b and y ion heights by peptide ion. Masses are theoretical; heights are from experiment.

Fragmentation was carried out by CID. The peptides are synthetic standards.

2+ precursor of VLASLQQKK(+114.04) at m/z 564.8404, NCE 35
213.160  360 = b2+ / 261.156  790 = y1+ / 284.197  130 = b3+ / 323.188  20 = y4++ / 371.229  80 = b4+ / 379.730  80 = y5++ /
389.251  170 = y2+ / 423.246  100 = y6++ / 434.766  40 = b8++ / 458.764  1000 = y7++ / 484.313  150 = b5+ / 515.306  230 = y8++ /
517.309  240 = y3+ / 612.372  90 = b6+ / 645.368  320 = y4+ / 740.430  90 = b7+ / 758.452  190 = y5+ / 845.484  460 = y6+ /
868.525  200 = b8+ / 916.521  540 = y7+ / 1029.605  30 = y8+

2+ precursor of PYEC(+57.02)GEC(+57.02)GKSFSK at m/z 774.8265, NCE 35
234.145  120 = y2+ / 261.123  240 = b2+ / 381.213  160 = y3+ / 390.166  420 = b3+ / 407.200  50 = y7++ / 468.245  510 = y4+ /
500.232  20 = y9++ / 550.197  220 = b4+ / 580.247  260 = y10++ / 584.724  40 = b10++ / 596.340  80 = y5+ / 607.218  60 = b5+ /
644.768  520 = y11++ / 653.362  320 = y6+ / 658.258  70 = b11++ / 701.774  170 = b12++ / 726.300  1000 = y12++ / 736.261  380 = b6+ /
813.392  640 = y7+ / 896.291  180 = b7+ / 942.435  160 = y8+ / 953.313  70 = b8+ / 999.456  790 = y9+ / 1081.408  560 = b9+ /
1159.487  990 = y10+ / 1168.440  110 = b10+ / 1288.530  690 = y11+ / 1315.508  330 = b11+ / 1402.540  150 = b12+ / 1451.593  70 = y12+

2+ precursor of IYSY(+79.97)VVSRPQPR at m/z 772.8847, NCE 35
272.172  120 = y2+ / 277.155  20 = b2+ / 364.187  20 = b3+ / 370.712  60 = y6++ / 400.230  30 = y3+ / 420.246  140 = y7++ /
469.780  170 = y8++ / 497.283  640 = y4+ / 524.747  10 = b8++ / 573.273  20 = b9++ / 591.295  100 = y9++ / 607.216  40 = b4+ /
634.811  240 = y10++ / 637.302  60 = b10++ / 653.384  260 = y5+ / 685.829  60 = b11++ / 706.285  100 = b5+ / 716.343  360 = y11++ /
740.416  1000 = y6+ / 805.353  40 = b6+ / 839.485  120 = y7+ / 892.385  10 = b7+ / 938.553  30 = y8+ / 1048.486  440 = b8+ /
1145.539  10 = b9+ / 1181.583  40 = y9+ / 1268.615  140 = y10+ / 1273.598  240 = b10+ / 1370.650  60 = b11+ / 1431.678  10 = y11+